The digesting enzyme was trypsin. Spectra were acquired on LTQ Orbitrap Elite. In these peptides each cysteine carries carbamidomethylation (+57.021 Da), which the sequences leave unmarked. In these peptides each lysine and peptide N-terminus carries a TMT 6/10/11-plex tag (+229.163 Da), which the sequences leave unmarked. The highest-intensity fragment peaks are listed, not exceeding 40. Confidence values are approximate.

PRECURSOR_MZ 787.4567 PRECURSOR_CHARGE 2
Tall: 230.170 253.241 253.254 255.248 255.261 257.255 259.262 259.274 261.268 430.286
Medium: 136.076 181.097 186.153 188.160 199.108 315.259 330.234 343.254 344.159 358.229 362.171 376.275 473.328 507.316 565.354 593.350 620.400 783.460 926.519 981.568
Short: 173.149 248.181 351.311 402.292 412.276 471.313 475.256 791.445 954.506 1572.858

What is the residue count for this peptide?
Number of residues: 9.

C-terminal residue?
K, lysine.

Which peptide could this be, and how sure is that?
ISYPTYIMK (99%)

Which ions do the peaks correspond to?
immonium Y at 136.076, whole tag at 230.170, a1 at 315.259, b1 at 343.254, internal YPT-H2O at 344.159, internal YPT at 362.171, y1 at 376.275, a2 at 402.292, b2-H2O at 412.276, b2 at 430.286, internal PTYI at 475.256, y2 at 507.316, a3 at 565.354, b3 at 593.350, y3 at 620.400, y4 at 783.460, b5 at 791.445, a6 at 926.519, b6 at 954.506, y6 at 981.568

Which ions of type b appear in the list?
b1, b2, b3, b5 and b6.

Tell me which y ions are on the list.
y1, y2, y3, y4 and y6.